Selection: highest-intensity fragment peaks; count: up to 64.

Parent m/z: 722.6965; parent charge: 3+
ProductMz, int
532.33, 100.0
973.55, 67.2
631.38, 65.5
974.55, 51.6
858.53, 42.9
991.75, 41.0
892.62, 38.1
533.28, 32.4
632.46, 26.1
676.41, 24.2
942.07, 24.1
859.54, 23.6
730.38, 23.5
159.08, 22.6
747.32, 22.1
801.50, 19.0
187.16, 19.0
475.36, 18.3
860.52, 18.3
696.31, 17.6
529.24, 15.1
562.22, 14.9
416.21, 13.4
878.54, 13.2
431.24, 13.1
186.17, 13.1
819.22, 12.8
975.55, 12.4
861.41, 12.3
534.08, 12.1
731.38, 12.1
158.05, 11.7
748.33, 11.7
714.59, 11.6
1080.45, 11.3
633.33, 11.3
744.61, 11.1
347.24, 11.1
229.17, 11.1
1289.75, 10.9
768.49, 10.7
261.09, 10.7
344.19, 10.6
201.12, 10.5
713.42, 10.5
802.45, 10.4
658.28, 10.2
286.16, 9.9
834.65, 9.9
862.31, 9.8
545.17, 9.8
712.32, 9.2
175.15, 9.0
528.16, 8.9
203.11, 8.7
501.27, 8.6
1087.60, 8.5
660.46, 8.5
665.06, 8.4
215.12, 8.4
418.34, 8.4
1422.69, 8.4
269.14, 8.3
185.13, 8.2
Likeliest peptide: NATELFAMSDIDGGLVGGASLK
Certainty: almost certain
Error: +0.1 ppm; Explained intensity: 60%; Bonds covered: 16 of 21; Taxon: Ruminiclostridium cellulolyticum; Neutral mass: 2165.068 Da; Order not fixed by the main ion series: N1-A2, T3-E4, S9-D10, S20-K22
Peak annotations:
m/z 158.05: a2
m/z 186.17: b2
m/z 269.14: b3-18
m/z 347.24: y3
m/z 416.21: b4
m/z 418.34: y4
m/z 475.36: y5
m/z 501.27: a5
m/z 529.24: b5
m/z 532.33: y6
m/z 533.28: y6 iso1
m/z 631.38: y7
m/z 632.46: y7 iso1
m/z 658.28: b6-18
m/z 676.41: b6
m/z 730.38: b7-17
m/z 731.38: b7-17 iso1
m/z 744.61: y8
m/z 747.32: b7
m/z 748.33: b7 iso1
m/z 768.49: b15^2
m/z 801.50: y9
m/z 802.45: y9 iso1
m/z 858.53: y10
m/z 859.54: y10 iso1
m/z 878.54: b8
m/z 973.55: y11
m/z 974.55: y11 iso1
m/z 1080.45: b10
m/z 1422.69: b14

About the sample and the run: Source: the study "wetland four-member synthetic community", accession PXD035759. Proteolysis: trypsin. Recorded with HCD fragmentation (instrument: LTQ Orbitrap Elite). Fragment masses are of low resolution, good to about 0.5 m/z.